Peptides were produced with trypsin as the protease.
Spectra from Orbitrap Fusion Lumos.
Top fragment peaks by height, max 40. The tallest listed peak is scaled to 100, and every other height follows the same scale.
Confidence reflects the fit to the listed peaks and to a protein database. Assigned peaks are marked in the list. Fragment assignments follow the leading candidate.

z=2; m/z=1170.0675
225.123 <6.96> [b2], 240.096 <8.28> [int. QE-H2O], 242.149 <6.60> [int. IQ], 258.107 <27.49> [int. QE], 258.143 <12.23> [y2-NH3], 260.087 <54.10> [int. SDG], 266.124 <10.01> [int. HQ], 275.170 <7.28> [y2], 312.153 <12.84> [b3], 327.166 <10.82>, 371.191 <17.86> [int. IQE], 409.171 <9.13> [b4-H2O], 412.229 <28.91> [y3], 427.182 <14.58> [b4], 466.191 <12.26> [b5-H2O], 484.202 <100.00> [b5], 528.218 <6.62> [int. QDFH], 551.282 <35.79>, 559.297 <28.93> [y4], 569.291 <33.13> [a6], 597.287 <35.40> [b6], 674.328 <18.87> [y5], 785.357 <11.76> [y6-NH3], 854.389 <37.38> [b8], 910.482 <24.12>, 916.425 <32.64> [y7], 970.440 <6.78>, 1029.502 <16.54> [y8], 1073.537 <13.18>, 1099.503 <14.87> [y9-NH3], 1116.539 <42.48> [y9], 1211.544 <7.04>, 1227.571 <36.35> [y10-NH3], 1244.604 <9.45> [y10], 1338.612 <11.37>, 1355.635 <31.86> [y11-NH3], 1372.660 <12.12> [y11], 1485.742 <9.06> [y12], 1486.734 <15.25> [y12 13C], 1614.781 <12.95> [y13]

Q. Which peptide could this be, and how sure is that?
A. [-17.0265]-QLSDGIQELQQSLNQDFHQK 99%

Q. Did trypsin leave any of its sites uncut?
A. No, none.